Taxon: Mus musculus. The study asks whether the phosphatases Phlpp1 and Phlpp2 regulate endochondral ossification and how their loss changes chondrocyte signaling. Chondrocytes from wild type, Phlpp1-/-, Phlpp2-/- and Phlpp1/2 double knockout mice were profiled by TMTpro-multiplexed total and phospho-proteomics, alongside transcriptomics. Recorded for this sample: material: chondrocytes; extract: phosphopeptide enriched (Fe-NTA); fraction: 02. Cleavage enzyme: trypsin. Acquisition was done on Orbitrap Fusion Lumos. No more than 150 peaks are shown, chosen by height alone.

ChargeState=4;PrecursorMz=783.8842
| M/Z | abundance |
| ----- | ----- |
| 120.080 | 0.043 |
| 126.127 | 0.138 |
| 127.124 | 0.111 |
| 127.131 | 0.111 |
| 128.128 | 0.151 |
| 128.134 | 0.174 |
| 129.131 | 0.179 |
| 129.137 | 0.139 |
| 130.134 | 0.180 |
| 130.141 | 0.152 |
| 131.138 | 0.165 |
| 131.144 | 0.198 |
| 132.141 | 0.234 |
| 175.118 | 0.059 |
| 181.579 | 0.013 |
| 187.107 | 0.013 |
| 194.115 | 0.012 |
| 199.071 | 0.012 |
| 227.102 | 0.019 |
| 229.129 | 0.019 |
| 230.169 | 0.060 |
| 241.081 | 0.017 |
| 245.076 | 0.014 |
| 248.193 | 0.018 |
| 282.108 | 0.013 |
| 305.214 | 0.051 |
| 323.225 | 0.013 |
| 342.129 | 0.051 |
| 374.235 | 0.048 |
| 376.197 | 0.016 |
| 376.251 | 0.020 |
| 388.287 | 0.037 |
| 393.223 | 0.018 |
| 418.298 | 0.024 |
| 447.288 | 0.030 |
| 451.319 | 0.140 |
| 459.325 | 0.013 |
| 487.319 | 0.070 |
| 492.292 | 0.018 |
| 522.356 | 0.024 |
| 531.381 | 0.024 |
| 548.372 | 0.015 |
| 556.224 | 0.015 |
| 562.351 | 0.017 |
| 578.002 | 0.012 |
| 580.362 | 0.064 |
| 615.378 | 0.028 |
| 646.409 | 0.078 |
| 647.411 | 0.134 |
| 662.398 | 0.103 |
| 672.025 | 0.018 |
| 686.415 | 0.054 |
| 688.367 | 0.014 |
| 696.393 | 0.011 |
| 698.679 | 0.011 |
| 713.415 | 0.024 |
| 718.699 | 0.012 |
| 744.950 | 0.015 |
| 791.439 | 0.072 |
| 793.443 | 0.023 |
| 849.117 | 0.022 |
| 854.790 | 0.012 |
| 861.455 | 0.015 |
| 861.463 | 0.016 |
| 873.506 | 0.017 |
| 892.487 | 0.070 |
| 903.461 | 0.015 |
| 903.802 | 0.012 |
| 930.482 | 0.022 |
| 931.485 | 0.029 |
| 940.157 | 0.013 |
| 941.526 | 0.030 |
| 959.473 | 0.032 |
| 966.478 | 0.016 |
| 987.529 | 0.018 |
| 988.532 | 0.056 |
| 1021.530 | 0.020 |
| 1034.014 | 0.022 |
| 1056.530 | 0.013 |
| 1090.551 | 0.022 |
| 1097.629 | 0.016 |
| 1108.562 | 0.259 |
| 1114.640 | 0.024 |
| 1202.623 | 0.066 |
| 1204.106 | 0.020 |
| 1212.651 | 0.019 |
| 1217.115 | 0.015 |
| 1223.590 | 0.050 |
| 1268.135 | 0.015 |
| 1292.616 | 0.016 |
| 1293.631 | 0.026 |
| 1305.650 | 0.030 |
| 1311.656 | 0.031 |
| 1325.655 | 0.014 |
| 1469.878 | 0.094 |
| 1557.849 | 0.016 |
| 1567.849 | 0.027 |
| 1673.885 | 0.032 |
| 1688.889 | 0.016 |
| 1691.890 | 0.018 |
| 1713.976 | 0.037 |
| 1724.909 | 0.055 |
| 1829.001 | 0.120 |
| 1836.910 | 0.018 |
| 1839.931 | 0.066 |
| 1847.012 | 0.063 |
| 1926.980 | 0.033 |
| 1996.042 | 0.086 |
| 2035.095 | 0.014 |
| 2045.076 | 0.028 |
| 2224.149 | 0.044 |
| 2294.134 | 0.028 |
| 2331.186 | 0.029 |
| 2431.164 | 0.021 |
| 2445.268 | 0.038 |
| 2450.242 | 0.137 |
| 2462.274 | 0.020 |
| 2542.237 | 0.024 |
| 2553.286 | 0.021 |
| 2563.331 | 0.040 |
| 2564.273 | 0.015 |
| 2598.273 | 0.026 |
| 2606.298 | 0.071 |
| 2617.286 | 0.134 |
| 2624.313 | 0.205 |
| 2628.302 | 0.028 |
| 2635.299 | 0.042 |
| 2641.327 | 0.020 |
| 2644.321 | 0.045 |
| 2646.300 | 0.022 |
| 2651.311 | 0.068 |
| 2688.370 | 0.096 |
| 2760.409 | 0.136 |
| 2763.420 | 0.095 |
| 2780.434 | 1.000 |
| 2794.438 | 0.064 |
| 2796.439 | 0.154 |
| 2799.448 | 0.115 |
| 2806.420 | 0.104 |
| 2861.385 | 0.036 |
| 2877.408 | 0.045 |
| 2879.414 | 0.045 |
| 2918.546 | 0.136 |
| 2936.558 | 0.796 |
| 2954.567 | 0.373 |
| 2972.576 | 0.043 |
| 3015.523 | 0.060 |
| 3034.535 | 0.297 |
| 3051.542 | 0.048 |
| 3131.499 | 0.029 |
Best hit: (+304.21)-S(+79.97)LPELDRDK(+304.21)S(+79.97)DSETEGLVFAR - 0.99
Error: +0.1 ppm; Cleavages seen: 10 of 20; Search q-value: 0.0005; Protein match: Erythrocyte membrane protein band 4.1 like 1 (Epb41l1, E9PV14); Organism: Mus musculus; Neutral mass: 3131.508 Da; Stretches of unproven order: S1-D6, R7-S10, G16-L17, F19-A20
Peak identities:
* 1108.562 = y10
* 132.141 = reporter
* 131.144 = reporter
* 130.134 = reporter
* 129.131 = reporter
* 128.134 = reporter
* 131.138 = reporter
* 130.141 = reporter
* 128.128 = reporter
* 129.137 = reporter
* 126.127 = reporter
* 2450.242 = y19-H3PO4
* 127.124 = reporter
* 127.131 = reporter
* 662.398 = y6
* 1996.042 = y15-H3PO4
* 791.439 = y7
* 892.487 = y8
* 487.319 = b2-H3PO4
* 1839.931 = y14-H3PO4
* 175.118 = y1
* 1724.909 = b9-H2O
* 305.214 = whole tag
* 1223.590 = y11
* 2224.149 = y17-H3PO4
* 120.080 = Imm-F
* 2563.331 = y20-H3PO4
* 1926.980 = b11-H3PO4
* 941.526 = b6-H3PO4
* 713.415 = b4-H3PO4
* 1090.551 = y10-H2O
* 1021.530 = y9
* 1212.651 = b8-H3PO4
* 229.129 = y2-NH3
* 492.292 = y4
* 393.223 = y3
* 1292.616 = b8-H2O
* 376.197 = y3-NH3
* 1097.629 = b7-H3PO4
* 698.679 = y15^3+